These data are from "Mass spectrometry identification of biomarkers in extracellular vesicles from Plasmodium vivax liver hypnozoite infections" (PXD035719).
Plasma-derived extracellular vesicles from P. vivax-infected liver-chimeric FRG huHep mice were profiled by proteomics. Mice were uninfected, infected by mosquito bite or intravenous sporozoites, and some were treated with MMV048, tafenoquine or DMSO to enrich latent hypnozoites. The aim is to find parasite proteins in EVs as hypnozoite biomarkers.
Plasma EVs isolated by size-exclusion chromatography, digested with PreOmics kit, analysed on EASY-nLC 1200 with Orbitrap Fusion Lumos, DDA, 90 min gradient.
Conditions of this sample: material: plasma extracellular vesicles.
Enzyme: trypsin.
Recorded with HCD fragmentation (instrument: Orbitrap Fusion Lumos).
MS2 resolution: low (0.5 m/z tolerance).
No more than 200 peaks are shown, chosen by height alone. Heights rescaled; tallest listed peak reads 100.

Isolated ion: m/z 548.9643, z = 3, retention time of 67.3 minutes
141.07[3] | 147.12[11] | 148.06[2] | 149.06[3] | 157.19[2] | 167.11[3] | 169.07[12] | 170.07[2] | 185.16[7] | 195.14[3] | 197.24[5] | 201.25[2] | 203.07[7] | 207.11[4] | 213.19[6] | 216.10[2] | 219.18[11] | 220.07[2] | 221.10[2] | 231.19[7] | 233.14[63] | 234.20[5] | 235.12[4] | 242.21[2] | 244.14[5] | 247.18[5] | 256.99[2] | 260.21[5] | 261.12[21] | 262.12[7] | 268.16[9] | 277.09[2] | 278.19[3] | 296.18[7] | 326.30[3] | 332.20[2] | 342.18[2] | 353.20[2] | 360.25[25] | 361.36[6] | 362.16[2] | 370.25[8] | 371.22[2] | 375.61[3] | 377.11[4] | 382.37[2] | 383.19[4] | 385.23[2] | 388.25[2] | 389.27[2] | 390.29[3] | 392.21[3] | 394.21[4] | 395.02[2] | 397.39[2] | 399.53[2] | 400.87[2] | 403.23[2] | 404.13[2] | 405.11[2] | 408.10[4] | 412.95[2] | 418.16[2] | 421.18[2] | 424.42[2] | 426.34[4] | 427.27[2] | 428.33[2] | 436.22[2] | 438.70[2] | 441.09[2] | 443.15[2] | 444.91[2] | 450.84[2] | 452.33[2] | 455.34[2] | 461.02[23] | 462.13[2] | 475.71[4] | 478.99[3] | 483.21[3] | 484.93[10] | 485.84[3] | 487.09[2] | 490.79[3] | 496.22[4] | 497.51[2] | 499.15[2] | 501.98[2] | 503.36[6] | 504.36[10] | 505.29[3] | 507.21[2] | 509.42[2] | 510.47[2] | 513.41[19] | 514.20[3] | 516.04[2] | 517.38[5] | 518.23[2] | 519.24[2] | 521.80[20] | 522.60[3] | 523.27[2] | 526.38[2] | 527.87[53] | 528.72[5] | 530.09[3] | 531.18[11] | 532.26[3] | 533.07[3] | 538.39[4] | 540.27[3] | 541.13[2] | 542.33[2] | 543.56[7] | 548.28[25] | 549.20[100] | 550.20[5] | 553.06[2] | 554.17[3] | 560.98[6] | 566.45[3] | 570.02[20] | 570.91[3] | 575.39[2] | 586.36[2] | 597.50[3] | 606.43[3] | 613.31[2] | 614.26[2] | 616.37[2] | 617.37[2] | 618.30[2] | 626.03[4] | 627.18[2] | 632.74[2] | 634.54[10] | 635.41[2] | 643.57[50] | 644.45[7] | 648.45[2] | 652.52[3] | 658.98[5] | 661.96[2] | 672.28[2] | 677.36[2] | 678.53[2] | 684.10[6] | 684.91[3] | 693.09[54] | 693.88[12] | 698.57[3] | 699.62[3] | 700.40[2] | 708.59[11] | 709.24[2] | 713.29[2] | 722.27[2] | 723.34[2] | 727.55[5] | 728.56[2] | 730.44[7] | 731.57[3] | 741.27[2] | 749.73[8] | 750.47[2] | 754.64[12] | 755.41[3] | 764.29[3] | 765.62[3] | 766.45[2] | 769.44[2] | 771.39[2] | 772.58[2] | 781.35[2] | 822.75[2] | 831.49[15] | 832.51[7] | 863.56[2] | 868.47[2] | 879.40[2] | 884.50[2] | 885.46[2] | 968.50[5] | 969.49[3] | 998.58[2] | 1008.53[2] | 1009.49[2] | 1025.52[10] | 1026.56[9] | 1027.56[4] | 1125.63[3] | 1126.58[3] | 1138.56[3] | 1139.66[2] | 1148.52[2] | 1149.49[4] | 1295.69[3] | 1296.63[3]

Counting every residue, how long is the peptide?
Peptide length = 14 residues.

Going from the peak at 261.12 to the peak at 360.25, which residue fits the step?
That is a gap of 99.13, so it matches valine (V) (residue mass 99.07).

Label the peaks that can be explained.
{"147.12": "y1", "260.21": "y2", "388.25": "y3", "517.38": "y4", "616.37": "y5", "730.44": "y6", "831.49": "y7", "968.50": "y8", "484.93": "y8 2+", "1025.52": "y9", "513.41": "y9 2+", "570.02": "y10 2+", "643.57": "y11 2+", "693.09": "y12 2+", "261.12": "b2", "360.25": "b3", "677.36": "b6", "370.25": "y3-H2O", "504.36": "y9-H2O 2+", "560.98": "y10-H2O 2+", "634.54": "y11-H2O 2+", "233.14": "a2", "361.36": "b3 isotope", "731.57": "y6 isotope", "832.51": "y7 isotope", "969.49": "y8 isotope"}

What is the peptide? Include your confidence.
#1 M(ox)LVFLGHTNVEQIK (99%)

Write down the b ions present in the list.
b2, b3 and b6.

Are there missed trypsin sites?
None present.